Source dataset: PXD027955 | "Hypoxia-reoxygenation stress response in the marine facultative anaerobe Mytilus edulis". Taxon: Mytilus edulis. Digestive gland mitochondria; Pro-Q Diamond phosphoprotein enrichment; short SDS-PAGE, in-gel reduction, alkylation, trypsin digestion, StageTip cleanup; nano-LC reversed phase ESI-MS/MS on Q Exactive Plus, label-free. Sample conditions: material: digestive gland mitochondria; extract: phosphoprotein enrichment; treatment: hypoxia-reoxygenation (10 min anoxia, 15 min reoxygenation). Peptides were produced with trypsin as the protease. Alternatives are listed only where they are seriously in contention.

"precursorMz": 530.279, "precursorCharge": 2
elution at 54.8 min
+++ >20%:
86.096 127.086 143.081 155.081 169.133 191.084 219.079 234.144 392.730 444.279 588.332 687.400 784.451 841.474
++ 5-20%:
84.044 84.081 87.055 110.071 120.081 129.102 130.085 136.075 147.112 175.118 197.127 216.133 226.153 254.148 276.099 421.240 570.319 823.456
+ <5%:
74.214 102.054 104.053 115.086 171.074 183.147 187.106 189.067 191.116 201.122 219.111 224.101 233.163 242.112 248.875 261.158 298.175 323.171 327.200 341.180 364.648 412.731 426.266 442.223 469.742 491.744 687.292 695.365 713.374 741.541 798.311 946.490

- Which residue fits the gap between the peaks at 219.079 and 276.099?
  A difference of 57.020 is observed; it matches glycine (G), residue mass 57.021.

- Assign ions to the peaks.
  84.081 immonium K-NH3; 86.096 immonium L/I; 104.053 immonium M; 127.086 int. GP-CO; 129.102 y1-H2O+; 130.085 y1-NH3+; 147.112 y1+; 155.081 int. GP; 169.133 int. PV-CO; 189.067 int. MG; 191.084 a2+; 197.127 int. PV; 201.122 int. LS; 216.133 y2-H2O+; 219.079 b2+; 224.101 int. GSP-H2O; 234.144 y2+; 242.112 int. GSP; 254.148 int. GPV; 276.099 b3+; 298.175 int. SPL; 341.180 int. PVGS; 392.730 y8++; 412.731 y9-NH3++; 421.240 y9++; 426.266 y4-H2O+; 444.279 y4+; 570.319 y6-H2O+; 588.332 y6+; 687.400 y7+; 784.451 y8+; 823.456 y9-H2O+; 841.474 y9+

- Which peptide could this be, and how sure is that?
  SMGPVGSPLSK
Reliability: 99%

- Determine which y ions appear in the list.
  y1, y2, y4, y6, y7, y8 and y9.

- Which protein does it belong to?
  phosphoenolpyruvate carboxykinase (GTP) (MEDL_62346, A0A8S3VAP4), residues 179 to 189.